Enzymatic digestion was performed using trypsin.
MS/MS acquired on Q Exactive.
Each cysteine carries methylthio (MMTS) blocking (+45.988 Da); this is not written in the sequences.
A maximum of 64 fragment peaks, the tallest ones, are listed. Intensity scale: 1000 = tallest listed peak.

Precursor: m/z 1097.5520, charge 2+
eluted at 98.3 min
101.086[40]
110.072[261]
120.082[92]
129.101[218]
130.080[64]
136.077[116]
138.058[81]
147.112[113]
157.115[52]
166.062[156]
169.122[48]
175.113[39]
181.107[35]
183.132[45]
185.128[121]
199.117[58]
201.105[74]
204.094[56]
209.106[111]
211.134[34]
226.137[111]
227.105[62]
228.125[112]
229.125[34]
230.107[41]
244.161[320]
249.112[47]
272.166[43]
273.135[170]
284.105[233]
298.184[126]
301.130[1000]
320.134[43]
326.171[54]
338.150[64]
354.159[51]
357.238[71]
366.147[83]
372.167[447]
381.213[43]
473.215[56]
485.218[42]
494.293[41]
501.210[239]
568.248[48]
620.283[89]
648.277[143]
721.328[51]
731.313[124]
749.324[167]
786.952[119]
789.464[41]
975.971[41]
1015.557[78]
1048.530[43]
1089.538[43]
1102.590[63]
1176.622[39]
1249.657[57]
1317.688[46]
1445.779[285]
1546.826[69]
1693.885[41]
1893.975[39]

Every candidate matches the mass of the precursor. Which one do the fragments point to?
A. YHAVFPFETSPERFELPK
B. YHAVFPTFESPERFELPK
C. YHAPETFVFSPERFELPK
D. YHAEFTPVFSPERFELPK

Answer: D
Count the b and y ions that match: 9 for A, 9 for B, 10 for C and 15 for D.

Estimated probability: 0.99
Fragment ions: 110.072 -> imm. H, 120.082 -> imm. F, 129.101 -> y(1)-H2O, 136.077 -> imm. Y, 147.112 -> y(1), 227.105 -> int PE, 273.135 -> a(2), 301.130 -> b(2), 354.159 -> b(3)-H2O, 372.167 -> b(3), 473.215 -> a(4), 485.218 -> int HAEF, 501.210 -> b(4), 620.283 -> a(5), 648.277 -> b(5), 721.328 -> a(6), 731.313 -> b(6)-H2O, 749.324 -> b(6), 789.464 -> y(6), 975.971 -> b(16)(2+), 1015.557 -> y(8), 1102.590 -> y(9), 1249.657 -> y(10), 1445.779 -> y(12), 1546.826 -> y(13), 1693.885 -> y(14), 1893.975 -> y(16)